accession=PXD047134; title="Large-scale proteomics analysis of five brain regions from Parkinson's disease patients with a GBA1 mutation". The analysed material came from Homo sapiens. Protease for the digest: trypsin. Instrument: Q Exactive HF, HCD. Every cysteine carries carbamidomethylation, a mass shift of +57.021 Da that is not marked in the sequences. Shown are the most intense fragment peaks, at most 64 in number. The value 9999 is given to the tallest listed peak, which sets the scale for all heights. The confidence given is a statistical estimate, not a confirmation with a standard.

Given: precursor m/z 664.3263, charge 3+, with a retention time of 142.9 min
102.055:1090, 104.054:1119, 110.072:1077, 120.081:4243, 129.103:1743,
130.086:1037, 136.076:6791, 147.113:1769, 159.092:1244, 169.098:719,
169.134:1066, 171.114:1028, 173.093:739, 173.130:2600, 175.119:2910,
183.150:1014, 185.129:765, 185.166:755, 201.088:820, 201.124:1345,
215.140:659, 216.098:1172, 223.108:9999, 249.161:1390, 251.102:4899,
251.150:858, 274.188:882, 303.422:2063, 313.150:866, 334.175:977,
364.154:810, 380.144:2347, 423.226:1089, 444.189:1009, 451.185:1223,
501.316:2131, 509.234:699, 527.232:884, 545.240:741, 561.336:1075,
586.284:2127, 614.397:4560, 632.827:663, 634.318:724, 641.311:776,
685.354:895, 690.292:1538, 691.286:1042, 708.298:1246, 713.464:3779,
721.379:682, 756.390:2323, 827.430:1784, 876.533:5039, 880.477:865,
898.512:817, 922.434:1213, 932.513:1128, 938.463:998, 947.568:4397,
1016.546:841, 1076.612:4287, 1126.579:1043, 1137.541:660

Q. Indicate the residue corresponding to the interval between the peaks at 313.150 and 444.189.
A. For a gap of 131.039, the match is methionine (M), with residue mass 131.040.

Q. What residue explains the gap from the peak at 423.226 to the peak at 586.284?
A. Subtraction gives 163.058, which matches the residue mass of tyrosine (Y) (163.063).

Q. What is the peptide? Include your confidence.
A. PTNMTYITNQAAVYFEK
Confidence: confident, 99%

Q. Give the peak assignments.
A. 102.055: E immonium; 104.054: M immonium; 120.081: F immonium; 129.103: y1-H2O; 130.086: y1-NH3; 136.076: Y immonium; 147.113: y1; 171.114: a2; 313.150: b3; 334.175: y5-H2O^2; 423.226: y3; 444.189: b4; 527.232: b5-H2O; 545.240: b5; 586.284: y4; 685.354: y5; 690.292: b6-H2O; 691.286: b6-NH3; 708.298: b6; 756.390: y6; 827.430: y7; 922.434: b8; 938.463: y8-NH3

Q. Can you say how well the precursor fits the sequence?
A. Compared with the calculated m/z (664.3241), the error amounts to +3.2 ppm.